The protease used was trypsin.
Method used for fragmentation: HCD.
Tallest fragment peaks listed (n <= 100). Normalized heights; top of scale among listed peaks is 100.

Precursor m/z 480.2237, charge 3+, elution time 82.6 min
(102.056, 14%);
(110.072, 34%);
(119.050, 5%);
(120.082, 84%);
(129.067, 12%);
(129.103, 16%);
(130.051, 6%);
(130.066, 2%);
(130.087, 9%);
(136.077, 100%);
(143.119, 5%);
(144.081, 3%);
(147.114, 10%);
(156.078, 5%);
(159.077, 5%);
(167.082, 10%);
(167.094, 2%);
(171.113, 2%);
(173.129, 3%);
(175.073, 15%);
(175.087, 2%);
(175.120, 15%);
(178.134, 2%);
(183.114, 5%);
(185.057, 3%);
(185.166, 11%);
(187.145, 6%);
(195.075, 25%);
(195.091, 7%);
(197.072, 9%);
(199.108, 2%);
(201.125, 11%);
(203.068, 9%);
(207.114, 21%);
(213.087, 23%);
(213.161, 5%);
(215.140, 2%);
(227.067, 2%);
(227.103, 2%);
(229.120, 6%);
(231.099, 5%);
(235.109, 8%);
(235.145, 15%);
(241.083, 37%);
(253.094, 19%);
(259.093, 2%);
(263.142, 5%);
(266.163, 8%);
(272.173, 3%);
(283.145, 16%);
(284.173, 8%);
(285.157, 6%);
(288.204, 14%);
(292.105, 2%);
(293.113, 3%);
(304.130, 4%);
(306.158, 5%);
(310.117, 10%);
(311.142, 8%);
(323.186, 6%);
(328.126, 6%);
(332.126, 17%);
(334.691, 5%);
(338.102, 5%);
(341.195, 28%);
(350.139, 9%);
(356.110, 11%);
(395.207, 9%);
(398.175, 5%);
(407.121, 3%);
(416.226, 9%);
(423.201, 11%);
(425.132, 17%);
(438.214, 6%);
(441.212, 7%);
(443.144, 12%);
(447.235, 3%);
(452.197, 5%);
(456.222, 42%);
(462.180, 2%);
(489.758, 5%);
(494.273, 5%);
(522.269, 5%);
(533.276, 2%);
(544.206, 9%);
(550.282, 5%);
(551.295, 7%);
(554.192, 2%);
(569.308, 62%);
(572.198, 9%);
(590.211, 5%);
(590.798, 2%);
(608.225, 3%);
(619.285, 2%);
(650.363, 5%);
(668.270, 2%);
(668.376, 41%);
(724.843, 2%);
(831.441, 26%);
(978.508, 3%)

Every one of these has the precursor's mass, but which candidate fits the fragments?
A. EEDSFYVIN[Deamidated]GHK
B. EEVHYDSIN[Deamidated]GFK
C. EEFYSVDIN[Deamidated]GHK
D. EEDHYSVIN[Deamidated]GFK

A
Matched b and y ions per candidate: 15 for A, 2 for B, 7 for C and 3 for D.

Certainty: 0.99
Peak identities: {"a1": 102.056, "Imm-H": 110.072, "Imm-F": 120.082, "y1-H2O": 129.103, "y1-NH3": 130.087, "Imm-Y": 136.077, "y1": 147.114, "int(DS-CO)": 175.073, "int(DS-H2O)": 185.057, "int(VI-CO)": 185.166, "int(IN[Deamidated]-CO)": 201.125, "int(DS)": 203.068, "int(SF-CO)": 207.114, "int(VI)": 213.161, "int(IN[Deamidated])": 229.120, "a2": 231.099, "int(SF)": 235.109, "int(YV-CO)": 235.145, "b2-H2O": 241.083, "b2": 259.093, "int(YV)": 263.142, "y2-H2O": 266.163, "int(FY-CO)": 283.145, "y2": 284.173, "y5(2+)": 285.157, "int(N[Deamidated]GH)": 310.117, "int(FY)": 311.142, "y3-H2O": 323.186, "int(DSF-H2O)": 332.126, "y6(2+)": 334.691, "y3": 341.195, "int(DSF)": 350.139, "b3-H2O": 356.110, "int(SFY)": 398.175, "y7(2+)": 416.226, "int(IN[Deamidated]GH)": 423.201, "y4-H2O": 438.214, "b4-H2O": 443.144, "y4": 456.222, "y8(2+)": 489.758, "y9(2+)": 533.276, "y5": 569.308, "b5-H2O": 590.211, "b5": 608.225, "y6": 668.376, "y7": 831.441, "y8": 978.508}